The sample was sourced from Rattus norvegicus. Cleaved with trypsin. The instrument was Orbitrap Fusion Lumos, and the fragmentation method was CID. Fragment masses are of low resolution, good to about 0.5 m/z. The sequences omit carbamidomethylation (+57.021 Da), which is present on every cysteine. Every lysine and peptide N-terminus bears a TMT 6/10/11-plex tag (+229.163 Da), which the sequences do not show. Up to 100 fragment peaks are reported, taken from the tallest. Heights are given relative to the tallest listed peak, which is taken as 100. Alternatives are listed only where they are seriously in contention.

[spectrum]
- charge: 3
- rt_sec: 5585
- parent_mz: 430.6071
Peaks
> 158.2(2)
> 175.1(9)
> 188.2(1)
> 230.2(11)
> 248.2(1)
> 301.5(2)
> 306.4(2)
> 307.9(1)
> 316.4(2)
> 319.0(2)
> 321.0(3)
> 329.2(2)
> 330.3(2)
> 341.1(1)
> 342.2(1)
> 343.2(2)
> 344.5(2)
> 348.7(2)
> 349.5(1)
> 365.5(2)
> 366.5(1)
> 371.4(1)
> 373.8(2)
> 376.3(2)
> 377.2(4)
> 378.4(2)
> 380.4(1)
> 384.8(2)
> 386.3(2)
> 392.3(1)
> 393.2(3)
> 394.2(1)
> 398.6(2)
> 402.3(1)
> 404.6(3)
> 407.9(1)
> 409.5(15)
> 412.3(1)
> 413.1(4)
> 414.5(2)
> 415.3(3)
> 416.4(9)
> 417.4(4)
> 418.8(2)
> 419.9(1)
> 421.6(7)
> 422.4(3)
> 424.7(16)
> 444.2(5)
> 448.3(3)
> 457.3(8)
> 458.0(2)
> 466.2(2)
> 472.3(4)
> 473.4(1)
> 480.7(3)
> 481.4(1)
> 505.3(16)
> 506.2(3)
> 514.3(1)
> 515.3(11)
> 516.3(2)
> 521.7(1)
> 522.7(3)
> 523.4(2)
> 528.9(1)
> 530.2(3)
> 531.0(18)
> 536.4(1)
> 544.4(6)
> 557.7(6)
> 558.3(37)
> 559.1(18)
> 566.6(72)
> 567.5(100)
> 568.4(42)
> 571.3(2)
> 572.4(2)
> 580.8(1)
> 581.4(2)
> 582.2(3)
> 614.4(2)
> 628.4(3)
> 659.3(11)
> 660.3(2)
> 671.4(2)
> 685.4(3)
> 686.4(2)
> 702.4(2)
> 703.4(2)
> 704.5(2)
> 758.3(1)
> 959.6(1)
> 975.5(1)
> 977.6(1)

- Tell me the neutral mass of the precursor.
  A neutral mass of 1288.799 Da follows from (m/z − 1.00728) × 3.

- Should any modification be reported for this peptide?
  No.

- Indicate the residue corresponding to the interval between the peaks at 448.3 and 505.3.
  Gap of 57.0 observed, consistent with residue mass 57.0 for glycine (G).

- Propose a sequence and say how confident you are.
  FAGPGVKR
Confidence: 99%
Runners-up: nothing close

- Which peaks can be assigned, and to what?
  175.1: y1
230.2: y4³⁺
393.2: y5²⁺
457.3: y7²⁺
377.2: b1
448.3: b2
505.3: b3
659.3: b5
558.3: b7²⁺
158.2: y1-NH3
515.3: y2-NH3
424.7: precursor-H2O³⁺
506.2: b3 13C
516.3: y2-NH3 13C
660.3: b5 13C